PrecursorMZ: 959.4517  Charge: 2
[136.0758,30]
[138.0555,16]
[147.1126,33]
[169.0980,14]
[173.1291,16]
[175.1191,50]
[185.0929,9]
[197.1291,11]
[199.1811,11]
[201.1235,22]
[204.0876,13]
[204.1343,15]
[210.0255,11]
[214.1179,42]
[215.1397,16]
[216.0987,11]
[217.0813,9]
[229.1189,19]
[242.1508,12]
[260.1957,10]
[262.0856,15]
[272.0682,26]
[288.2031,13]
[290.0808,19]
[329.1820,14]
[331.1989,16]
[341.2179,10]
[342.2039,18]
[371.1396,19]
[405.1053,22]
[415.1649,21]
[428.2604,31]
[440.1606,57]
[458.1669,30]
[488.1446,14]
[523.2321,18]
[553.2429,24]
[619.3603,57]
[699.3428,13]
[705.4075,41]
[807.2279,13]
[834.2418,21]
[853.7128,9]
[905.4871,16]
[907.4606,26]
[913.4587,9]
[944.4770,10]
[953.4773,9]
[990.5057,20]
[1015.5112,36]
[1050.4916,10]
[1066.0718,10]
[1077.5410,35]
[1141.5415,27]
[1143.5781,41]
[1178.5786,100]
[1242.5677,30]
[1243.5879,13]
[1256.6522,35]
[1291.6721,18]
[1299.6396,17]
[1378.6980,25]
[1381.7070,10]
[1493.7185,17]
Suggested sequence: VNFDSITSM[Oxidation]SDAFRPSK
P(correct): 90%
PTMs: oxidation on M9 | Chemical formula: C82H128N22O29S | Calculated mass: 1916.8938 Da | Precursor error: -2.6 ppm | Explained intensity: 27% | From protein: Eukaryotic translation initiation factor 3 subunit K (G4LUZ0) | Organism: Schistosoma mansoni | Residues the ladder does not order: V1-N2, F3-I6, S8-M9, S10-D11, A12-R14, P15-S16
Peaks accounted for:
| m/z | ion |
|---|---|
| 1178.5786 | y11-CH4SO |
| 214.1179 | b2 |
| 705.4075 | y6 |
| 147.1126 | y1 |
| 1242.5677 | y11 |
| 1141.5415 | y10 |
| 907.4606 | y8 |
| 1378.6980 | y13-CH4SO |
| 990.5057 | y9-CH4SO |
| 1493.7185 | y14-CH4SO |
| 331.1989 | y3 |

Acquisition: Species sampled: Schistosoma mansoni. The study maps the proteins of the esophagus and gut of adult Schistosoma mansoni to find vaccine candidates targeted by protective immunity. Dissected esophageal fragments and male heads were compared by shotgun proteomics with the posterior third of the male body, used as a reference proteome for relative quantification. Recorded for this sample: material: male head; time: adult, 45 days after mouse infection; sex: male. Proteins were proteolysed with trypsin.